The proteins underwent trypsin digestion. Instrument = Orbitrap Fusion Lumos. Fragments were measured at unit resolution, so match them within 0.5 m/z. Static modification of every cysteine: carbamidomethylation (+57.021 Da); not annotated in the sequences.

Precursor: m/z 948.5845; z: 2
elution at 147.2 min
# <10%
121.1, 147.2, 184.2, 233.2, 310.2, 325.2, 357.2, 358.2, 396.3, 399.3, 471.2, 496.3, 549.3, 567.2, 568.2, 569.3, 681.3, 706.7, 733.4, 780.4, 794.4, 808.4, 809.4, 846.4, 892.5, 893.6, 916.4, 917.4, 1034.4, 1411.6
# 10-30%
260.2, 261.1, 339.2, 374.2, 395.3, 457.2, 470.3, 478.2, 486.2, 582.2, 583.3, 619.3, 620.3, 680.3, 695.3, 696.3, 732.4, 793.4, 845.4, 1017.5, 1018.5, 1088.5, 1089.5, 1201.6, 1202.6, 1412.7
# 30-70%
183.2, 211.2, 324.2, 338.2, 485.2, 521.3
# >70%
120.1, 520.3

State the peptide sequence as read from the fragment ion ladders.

The 2+ precursor at m/z 948.5845 corresponds to a neutral mass of 1895.154 Da.

Take water plus a proton (19.018) as the start and read the y series from the C-terminus:
y1 147.2: +128.2 = K/Q
y2 260.2: +113.0 = L/I
y4 520.3: +260.1 = perhaps E + M, or F + L/I, or L/I + M(+15.99), or P + Y (order unknown)
y5 619.3: +99.0 = V
y6 732.4: +113.1 = L/I
y7 845.4: +113.0 = L/I
y8 916.4: +71.0 = A
y9 1017.5: +101.1 = T
y10 1088.5: +71.0 = A
y11 1201.6: +113.1 = L/I
Step from the final y ion to the whole peptide (MH+): 694.6 = a gap that this step does not resolve

b series (read from the N-terminus; start 1.007, a proton):
b? 338.2: +337.2 = a gap that this step does not resolve
b? 485.2: +147.0 = F
b? 582.2: +97.0 = P
b? 695.3: +113.1 = L/I
b? 808.4: +113.1 = L/I

Partial sequence: (337.2 Da)FPLLATALLV(260.1 Da)L(K/Q). Mass does not tell L from I, so L stands for either.

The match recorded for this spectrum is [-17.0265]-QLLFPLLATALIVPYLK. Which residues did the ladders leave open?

337.2 = [-17.0265]-QLL (calculated 337.200)
260.1 = PY (calculated 260.116)
Its calculated mass is 1895.154 Da, and the precursor gives 1895.154.

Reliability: near certain, 99%
Ion assignments:
- immonium F, 120.1
- y1, 147.2
- y2, 260.2
- a3, 310.2
- b3, 338.2
- a4, 457.2
- b4, 485.2
- b4 isotope, 486.2
- y4, 520.3
- y4 isotope, 521.3
- b5, 582.2
- y5, 619.3
- b6, 695.3
- y13++, 706.7
- y6, 732.4
- y6 isotope, 733.4
- a7, 780.4
- b7, 808.4
- y7, 845.4
- y8, 916.4
- y9, 1017.5
- b10-NH3, 1034.4
- y10, 1088.5
- y11, 1201.6